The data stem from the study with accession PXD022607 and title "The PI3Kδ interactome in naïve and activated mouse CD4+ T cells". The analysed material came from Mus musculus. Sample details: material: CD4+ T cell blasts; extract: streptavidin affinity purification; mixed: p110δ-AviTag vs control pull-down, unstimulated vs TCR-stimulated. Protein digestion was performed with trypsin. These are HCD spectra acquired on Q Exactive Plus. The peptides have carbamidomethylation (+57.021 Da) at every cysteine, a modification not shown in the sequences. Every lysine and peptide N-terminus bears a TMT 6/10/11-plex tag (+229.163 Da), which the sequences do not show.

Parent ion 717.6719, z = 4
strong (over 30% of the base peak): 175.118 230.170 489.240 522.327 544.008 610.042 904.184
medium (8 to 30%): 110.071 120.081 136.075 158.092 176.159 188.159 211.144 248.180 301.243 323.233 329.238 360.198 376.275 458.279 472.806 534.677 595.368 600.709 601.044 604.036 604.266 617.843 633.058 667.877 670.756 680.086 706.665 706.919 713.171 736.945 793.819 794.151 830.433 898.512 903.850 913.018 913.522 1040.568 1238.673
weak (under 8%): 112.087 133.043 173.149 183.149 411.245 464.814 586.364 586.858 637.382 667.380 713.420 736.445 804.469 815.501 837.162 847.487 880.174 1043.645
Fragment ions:
immonium R-NH3 112.087
y1-NH3 158.092
y1 175.118
internal PL-CO 183.149
internal PL 211.144
intact tag 230.170
a1 301.243
b1 329.238
y3 360.198
b2 458.279
b4^2 464.814
y4 489.240
b5^2 522.327
b8^3 544.008
y5 604.266
b10^3 610.042
b12^3 680.086
parent-H2O^4 713.171
parent-NH3^4 713.420
b15^3 793.819
b15^3+i 794.151
b8^2 815.501
y7 830.433
y14^2 913.018
y14^2+i 913.522
y9 1040.568
b5 1043.645
y11 1238.673
Candidate sequences: {"VELKDQTKPTPLILDEQGR": "99%"}
Modified residues: only the fixed ones; Molecular formula: C119[13C]12H222N29[15N]3O38; Calculated monoisotopic mass: 2866.6736 Da; Bond coverage: 11 of 18; Protein match: U4/U6 small nuclear ribonucleoprotein Prp3 (Prpf3, Q922U1); Residues: 245-263; Organism: Mus musculus; Order not shown by the fragments: L3-K4, Q6-K8, P9-T10, P11-L12, Q17-G18